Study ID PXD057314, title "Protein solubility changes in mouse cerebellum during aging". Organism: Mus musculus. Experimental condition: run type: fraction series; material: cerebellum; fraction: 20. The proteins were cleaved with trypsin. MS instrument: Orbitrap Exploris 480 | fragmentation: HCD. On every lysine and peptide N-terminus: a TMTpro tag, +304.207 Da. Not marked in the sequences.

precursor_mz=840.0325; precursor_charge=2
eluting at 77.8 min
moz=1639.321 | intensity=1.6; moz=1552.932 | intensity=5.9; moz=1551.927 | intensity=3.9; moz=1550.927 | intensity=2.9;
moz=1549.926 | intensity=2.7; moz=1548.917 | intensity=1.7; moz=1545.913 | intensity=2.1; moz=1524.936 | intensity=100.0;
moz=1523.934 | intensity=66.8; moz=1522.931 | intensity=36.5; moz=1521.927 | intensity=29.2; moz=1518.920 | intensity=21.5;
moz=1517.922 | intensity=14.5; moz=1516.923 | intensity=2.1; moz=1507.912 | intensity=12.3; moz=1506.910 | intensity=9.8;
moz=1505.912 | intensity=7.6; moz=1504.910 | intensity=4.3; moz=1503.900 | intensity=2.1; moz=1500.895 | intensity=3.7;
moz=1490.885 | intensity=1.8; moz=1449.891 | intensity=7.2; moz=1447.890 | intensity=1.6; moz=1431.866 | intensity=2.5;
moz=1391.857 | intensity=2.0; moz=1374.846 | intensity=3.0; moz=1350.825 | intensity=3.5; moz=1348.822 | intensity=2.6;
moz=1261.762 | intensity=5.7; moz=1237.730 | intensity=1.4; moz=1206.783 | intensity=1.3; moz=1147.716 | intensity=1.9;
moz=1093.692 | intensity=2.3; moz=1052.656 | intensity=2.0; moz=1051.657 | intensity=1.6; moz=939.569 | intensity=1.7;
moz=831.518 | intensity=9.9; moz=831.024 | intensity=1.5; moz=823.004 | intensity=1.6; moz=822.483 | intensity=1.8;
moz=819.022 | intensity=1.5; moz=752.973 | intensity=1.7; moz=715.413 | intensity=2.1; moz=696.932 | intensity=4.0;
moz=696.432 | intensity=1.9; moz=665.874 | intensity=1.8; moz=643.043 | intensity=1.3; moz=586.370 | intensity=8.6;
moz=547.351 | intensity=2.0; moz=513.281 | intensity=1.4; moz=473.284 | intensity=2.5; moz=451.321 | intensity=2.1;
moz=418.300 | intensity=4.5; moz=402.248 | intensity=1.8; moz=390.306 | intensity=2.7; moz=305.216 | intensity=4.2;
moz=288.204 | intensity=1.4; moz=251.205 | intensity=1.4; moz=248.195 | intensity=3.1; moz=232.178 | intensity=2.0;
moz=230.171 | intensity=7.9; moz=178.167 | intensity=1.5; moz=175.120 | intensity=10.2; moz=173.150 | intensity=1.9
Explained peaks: 175.120 [y1], 288.204 [y2], 402.248 [y3], 473.284 [y4], 586.370 [y5], 715.413 [y6], 1147.716 [y7], 1261.762 [y8], 418.300 [b1], 1093.692 [b4], 547.351 [b4++], 1206.783 [b5], 1391.857 [b7], 696.432 [b7++], 752.973 [b8++], 390.306 [a1], 831.024 [prec-H2O++], 831.518 [prec-NH3++], 305.216 [whole tag]
Match: INKELANIR
Match confidence: 99%
Chemical formula: C62[13C]14H133N17[15N]4O20; Calculated mass: 1678.0387 Da; Error: +7.0 ppm; Explained intensity: 15%; Bond coverage: 8 of 8; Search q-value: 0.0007; Precursor neutral mass: 1678.050 Da; Order not fixed by the main ion series: none